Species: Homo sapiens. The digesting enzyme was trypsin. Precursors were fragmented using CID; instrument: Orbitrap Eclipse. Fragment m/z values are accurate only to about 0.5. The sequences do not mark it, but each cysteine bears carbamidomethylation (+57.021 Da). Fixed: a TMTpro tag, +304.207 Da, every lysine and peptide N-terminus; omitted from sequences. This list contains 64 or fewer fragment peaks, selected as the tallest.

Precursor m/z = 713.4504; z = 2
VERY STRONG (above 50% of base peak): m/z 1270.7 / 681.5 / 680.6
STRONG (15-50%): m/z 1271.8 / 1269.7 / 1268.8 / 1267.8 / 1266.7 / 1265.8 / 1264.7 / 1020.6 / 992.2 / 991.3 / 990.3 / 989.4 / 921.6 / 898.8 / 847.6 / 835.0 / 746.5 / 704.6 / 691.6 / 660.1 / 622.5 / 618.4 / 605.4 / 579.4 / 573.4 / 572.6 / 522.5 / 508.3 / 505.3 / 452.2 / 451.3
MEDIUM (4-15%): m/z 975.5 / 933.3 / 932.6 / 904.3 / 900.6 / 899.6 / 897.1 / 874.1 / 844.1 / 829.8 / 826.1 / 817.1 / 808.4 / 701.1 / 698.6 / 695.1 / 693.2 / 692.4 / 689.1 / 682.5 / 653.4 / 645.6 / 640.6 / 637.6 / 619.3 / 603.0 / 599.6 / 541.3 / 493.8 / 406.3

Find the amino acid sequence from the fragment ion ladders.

For the precursor at m/z 713.4504 in charge state 2+, the neutral mass is 1424.886 Da.

y series | from C-terminus | start H2O + H+ (19.018):
y1 451.3: +432.3 = K(+304.21)
y2 508.3: +57.0 = G
y3 579.4: +71.1 = A
y4 680.6: +101.2 = T
y5 808.4: +127.8 = Q
y6 921.6: +113.2 = L/I
y7 1020.6: +99.0 = V
Spacing between the final y ion and MH+: 405.3 = T with the terminal +304.21

Starting from a proton (1.007), the b series reads from the N-terminus:
b1 406.3: +405.3 = T with the terminal +304.21
b2 505.3: +99.0 = V
b3 618.4: +113.1 = L/I
b4 746.5: +128.1 = Q
b5 847.6: +101.1 = T
b(n) 975.5: +127.9 = maybe Q, or A + G; order not shown
From the final b ion to the whole peptide (MH+ minus water): 432.4 = K(+304.21)

The assignment is TVLQTAGK, and calculation gives its mass as 1424.885 Da. The masses do not tell L from I, so that choice is not read from the ladders.

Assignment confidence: very strong
Explained peaks:
451.3 → y1
508.3 → y2
579.4 → y3
680.6 → y4
808.4 → y5
921.6 → y6
1020.6 → y7
406.3 → b1
505.3 → b2
618.4 → b3
746.5 → b4
847.6 → b5
975.5 → b7
900.6 → b6-H2O
704.6 → precursor-H2O^2+